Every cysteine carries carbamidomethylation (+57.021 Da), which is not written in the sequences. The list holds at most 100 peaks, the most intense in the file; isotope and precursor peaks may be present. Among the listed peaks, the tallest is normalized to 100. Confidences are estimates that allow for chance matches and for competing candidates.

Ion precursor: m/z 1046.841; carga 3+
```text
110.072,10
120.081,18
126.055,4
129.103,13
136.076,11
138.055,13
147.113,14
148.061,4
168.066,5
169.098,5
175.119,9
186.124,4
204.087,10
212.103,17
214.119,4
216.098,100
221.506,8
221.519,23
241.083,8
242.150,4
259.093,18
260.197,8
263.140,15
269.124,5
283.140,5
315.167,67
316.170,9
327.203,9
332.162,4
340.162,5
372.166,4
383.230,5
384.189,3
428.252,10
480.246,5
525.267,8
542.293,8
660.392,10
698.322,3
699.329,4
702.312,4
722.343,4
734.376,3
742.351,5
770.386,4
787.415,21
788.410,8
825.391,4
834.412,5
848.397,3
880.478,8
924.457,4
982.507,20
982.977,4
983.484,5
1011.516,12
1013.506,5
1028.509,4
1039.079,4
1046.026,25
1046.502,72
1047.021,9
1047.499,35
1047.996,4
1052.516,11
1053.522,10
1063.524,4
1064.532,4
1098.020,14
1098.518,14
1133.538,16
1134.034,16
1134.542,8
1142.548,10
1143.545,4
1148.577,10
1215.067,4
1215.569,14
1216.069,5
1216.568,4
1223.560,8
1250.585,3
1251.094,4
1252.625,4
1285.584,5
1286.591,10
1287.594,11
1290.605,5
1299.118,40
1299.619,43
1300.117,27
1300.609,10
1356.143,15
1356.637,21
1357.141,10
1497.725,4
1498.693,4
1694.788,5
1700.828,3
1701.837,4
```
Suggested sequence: TNVINPAYATESGQTENSLHMGYSALEIK (99%)
Mods: none
Share of listed intensity explained: 53%
Bonds covered: 15 of 28
Protein's organism: Homo sapiens
Identified fragments:
- 110.072: Imm-H
- 129.103: y1-H2O
- 136.076: Imm-Y
- 147.113: y1
- 169.098: internal PA
- 186.124: internal NV-CO
- 212.103: internal NP
- 214.119: internal NV
- 216.098: b2
- 260.197: y2
- 283.140: internal NPA
- 315.167: b3
- 316.170: b3+i
- 327.203: internal NVI
- 332.162: internal PAY
- 428.252: b4
- 525.267: b5-NH3
- 542.293: b5
- 660.392: y6
- 880.478: y8
- 982.977: y18^2
- 983.484: y18^2+i
- 1011.516: y9
- 1028.509: b10-NH3
- 1098.020: y20^2
- 1098.518: y20^2+i
- 1133.538: y21^2
- 1134.034: y21^2+i
- 1134.542: y21^2+2i
- 1148.577: y10
- 1215.067: y22^2
- 1250.585: y23^2
- 1251.094: y23^2+i
- 1290.605: y24-NH3^2
- 1299.118: y24^2
- 1299.619: y24^2+i
- 1300.117: y24^2+2i
- 1300.609: y24^2+3i
- 1356.143: y25^2
- 1356.637: y25^2+i
- 1357.141: y25^2+2i

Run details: Source species: Homo sapiens. Sample conditions: material: kidney tissue; method: LC-MS/MS, Q Exactive HF. The digesting enzyme was trypsin. The fragmentation method was HCD.